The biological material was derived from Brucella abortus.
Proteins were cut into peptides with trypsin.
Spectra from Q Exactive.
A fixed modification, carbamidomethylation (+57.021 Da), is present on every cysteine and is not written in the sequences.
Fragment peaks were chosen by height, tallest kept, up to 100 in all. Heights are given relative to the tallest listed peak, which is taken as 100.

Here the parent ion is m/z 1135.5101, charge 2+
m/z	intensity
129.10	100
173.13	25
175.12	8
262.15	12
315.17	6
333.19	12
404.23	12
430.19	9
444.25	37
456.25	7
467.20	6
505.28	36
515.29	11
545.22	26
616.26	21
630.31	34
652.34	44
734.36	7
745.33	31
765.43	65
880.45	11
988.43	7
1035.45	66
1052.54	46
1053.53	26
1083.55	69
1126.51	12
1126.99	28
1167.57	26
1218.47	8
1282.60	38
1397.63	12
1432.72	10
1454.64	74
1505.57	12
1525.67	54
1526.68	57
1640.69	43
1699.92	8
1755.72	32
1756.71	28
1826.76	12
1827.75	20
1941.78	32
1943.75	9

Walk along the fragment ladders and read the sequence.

Neutral mass 2269.006 Da (precursor m/z 1135.5101, 2+).

Series: y; read from: C-terminus; start: water plus a proton (19.018):
y1 175.12: +156.10 = R
y2 262.15: +87.03 = S
y3 333.19: +71.04 = A
y4 404.23: +71.04 = A
y5 505.28: +101.05 = T
y6 652.34: +147.06 = F
y7 765.43: +113.09 = L/I
y8 880.45: +115.02 = D
y10 1052.54: +172.09 = a gap, perhaps A + T
y11 1167.57: +115.03 = D
y12 1282.60: +115.03 = D
y13 1397.63: +115.03 = D
y14 1454.64: +57.01 = G
y15 1525.67: +71.03 = A
y16 1640.69: +115.02 = D
y17 1755.72: +115.03 = D
y18 1826.76: +71.04 = A
y19 1941.78: +115.02 = D
Delta mass, final y ion to intact peptide (MH+): 328.23 = a stretch that the mass alone does not identify

b series from the N-terminal end, starting value H+ (1.007):
b? 444.25: +443.24 = a stretch that the mass alone does not identify
b? 515.29: +71.04 = A
b? 630.31: +115.02 = D
b? 745.33: +115.02 = D
b? 988.43: +243.10 = a gap, perhaps D + Q, or E + N, or G + W
b? 1218.47: +230.04 = maybe D + D
b? 1505.57: +287.10 = a stretch that the mass alone does not identify

That gives [gap 328.23]DADDAGDDD[gap 172.09]DLFTAASR; these steps do not settle the rest. Each L may be isoleucine.

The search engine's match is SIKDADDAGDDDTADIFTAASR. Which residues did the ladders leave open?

328.23 = SIK (calculated 328.211)
172.09 = TA (calculated 172.085)
Peptide mass: 2268.998 Da (calculated).

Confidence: 0.99
Labelled peaks: 173.13 [a(2)] | 175.12 [y(1)] | 262.15 [y(2)] | 315.17 [int(KDA)] | 333.19 [y(3)] | 404.23 [y(4)] | 430.19 [int(KDAD)] | 444.25 [b(4)] | 505.28 [y(5)] | 515.29 [b(5)] | 630.31 [b(6)] | 652.34 [y(6)] | 745.33 [b(7)] | 765.43 [y(7)] | 880.45 [y(8)] | 988.43 [b(10)] | 1035.45 [y(20) 2+] | 1052.54 [y(10)] | 1126.51 [prec-H2O 2+] | 1126.99 [prec-NH3 2+] | 1167.57 [y(11)] | 1218.47 [b(12)] | 1282.60 [y(12)] | 1397.63 [y(13)] | 1454.64 [y(14)] | 1505.57 [b(15)] | 1525.67 [y(15)] | 1526.68 [y(15) 13C] | 1640.69 [y(16)] | 1755.72 [y(17)] | 1826.76 [y(18)] | 1941.78 [y(19)]